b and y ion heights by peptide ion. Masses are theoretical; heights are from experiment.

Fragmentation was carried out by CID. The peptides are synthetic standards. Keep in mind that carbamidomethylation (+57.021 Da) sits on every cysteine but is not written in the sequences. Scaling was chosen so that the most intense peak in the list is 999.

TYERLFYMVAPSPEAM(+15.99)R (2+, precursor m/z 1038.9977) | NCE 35
393.191 143 y3
550.262 143 b4
602.297 143 b9^2
803.372 428 y7
810.414 999 b6
842.906 428 b14^2
874.409 428 y8
973.478 428 y9
1104.518 285 y10
1203.587 571 b9
1274.624 571 b10
1684.804 285 b14

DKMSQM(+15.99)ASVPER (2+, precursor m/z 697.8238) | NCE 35
244.129 55 b2
375.170 130 b3
401.214 999 y3
462.202 37 b4
500.283 166 y4
576.263 19 y10^2
587.315 204 y5
590.260 55 b5
640.310 444 y11^2
658.352 296 y6
737.296 37 b6
805.387 185 y7
808.333 74 b7
895.365 74 b8
933.446 130 y8
994.433 592 b9
1020.478 462 y9
1151.518 333 y10
1220.529 74 b11

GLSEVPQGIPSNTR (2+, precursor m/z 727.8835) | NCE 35
387.187 20 b4
485.259 100 y9^2
486.256 220 b5
534.793 40 y10^2
574.294 799 y5
642.831 30 y12^2
687.378 20 y6
711.367 50 b7
744.400 70 y7
768.389 20 b8
872.458 20 y8
881.473 619 b9
969.511 999 y9
1068.580 40 y10

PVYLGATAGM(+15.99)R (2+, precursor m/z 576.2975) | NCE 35
175.119 30 y1
197.128 160 b2
322.154 20 y2
360.192 410 b3
379.176 130 y3
450.213 140 y4
473.276 270 b4
478.237 70 y9^2
527.771 20 y10^2
530.297 100 b5
551.261 220 y5
601.334 110 b6
622.298 210 y6
679.319 999 y7
702.382 70 b7
773.419 50 b8
792.403 370 y8
830.441 10 b9
955.467 709 y9
977.476 20 b10
1054.535 30 y10

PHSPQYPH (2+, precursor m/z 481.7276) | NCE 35
156.077 200 y1
235.119 999 b2
253.130 150 y2
321.156 30 y5^2
322.151 80 b3
355.666 10 b6^2
364.672 20 y6^2
404.193 80 b7^2
416.193 100 y3
419.204 60 b4
433.201 200 y7^2
544.251 20 y4
547.262 30 b5
641.304 270 y5
710.326 350 b6
728.336 490 y6
807.378 80 b7

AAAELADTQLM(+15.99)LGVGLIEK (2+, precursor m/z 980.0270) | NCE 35
389.239 166 y3
456.245 125 b5
502.324 166 y4
527.282 208 b6
559.345 999 y5
608.852 83 y11^2
642.309 166 b7
658.413 291 y6
659.376 83 y12^2
715.435 624 y7
716.889 83 y13^2
743.357 208 b8
752.408 83 y14^2
808.950 125 y15^2
828.519 500 y8
871.416 250 b9
873.471 333 y16^2
908.990 125 y17^2
944.508 250 y18^2
984.500 42 b10
1088.638 583 y10
1131.535 333 b11
1216.697 291 y11
1244.619 500 b12
1301.641 250 b13
1317.745 375 y12
1400.709 833 b14
1432.772 541 y13
1457.730 166 b15
1503.809 416 y14
1570.815 250 b16
1616.893 42 y15
1683.899 208 b17
1812.941 166 b18

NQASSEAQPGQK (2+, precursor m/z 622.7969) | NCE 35
243.109 160 b2
314.146 120 b3
314.674 20 y6^2
332.193 20 y3
401.178 70 b4
429.246 999 y4
488.210 20 b5
501.746 10 y10^2
557.304 150 y5
565.775 40 y11^2
628.341 10 y6
688.290 80 b7
757.384 90 y7
816.348 420 b8
844.416 180 y8
913.401 30 b9
931.448 290 y9
970.422 10 b10
1002.485 410 y10
1098.481 60 b11

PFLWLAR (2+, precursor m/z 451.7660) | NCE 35
175.119 30 y1
245.128 420 b2
246.156 100 y2
329.705 10 y5^2
358.213 210 b3
359.240 180 y3
544.292 50 b4
545.319 539 y4
657.376 40 b5
658.404 999 y5
728.413 20 b6
805.472 170 y6

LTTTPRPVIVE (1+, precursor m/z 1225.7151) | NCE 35
556.334 110 y5
670.388 305 b6
712.435 37 y6
767.441 24 b7
809.488 500 y7
866.509 158 b8
910.536 219 y8
979.594 207 b9
1011.583 122 y9
1078.662 999 b10
1112.631 49 y10

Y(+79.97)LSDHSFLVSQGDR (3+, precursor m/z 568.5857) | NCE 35
175.119 40 y1
238.117 20 y4^2
281.633 190 y5^2
290.146 40 y2
331.167 250 y6^2
347.167 470 y3
348.623 10 b5^2
357.121 30 b2
387.709 140 y7^2
392.139 10 b6^2
444.153 20 b3
461.243 10 y8^2
465.673 70 b7^2
475.226 300 y4
504.759 80 y9^2
522.215 699 b8^2
559.180 699 b4
562.258 999 y5
615.266 350 b10^2
630.802 30 y11^2
661.326 350 y6
674.318 100 y12^2
679.295 290 b11^2
696.239 30 b5
707.806 130 b12^2
730.860 20 y13^2
765.319 50 b13^2
774.410 80 y7
783.271 10 b6
930.339 260 b7
1043.423 470 b8
1142.492 150 b9

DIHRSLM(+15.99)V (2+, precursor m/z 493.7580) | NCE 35
229.118 40 b2
265.122 80 y2
305.159 10 b5^2
361.701 90 b6^2
366.177 90 b3
378.206 60 y3
379.703 549 y6^2
435.219 999 b7^2
436.245 270 y7^2
465.238 50 y4
522.278 60 b4
609.310 40 b5
621.339 170 y5
722.394 180 b6
758.398 140 y6
869.430 30 b7

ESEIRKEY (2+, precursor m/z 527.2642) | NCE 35
182.081 148 y1
217.082 74 b2
311.124 37 y2
354.706 148 y5^2
372.206 37 b6^2
419.227 407 y6^2
436.727 999 b7^2
439.219 37 y3
462.743 518 y7^2
595.320 111 y4
615.310 37 b5
708.404 111 y5
743.405 185 b6
837.446 74 y6
872.447 37 b7

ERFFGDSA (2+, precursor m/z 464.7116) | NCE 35
177.087 170 y2
286.151 70 b2
292.114 30 y3
349.135 60 y4
400.190 20 y7^2
420.188 999 b7^2
433.219 100 b3
496.204 30 y5
580.288 130 b4
637.309 30 b5
643.272 50 y6
752.336 230 b6
839.368 90 b7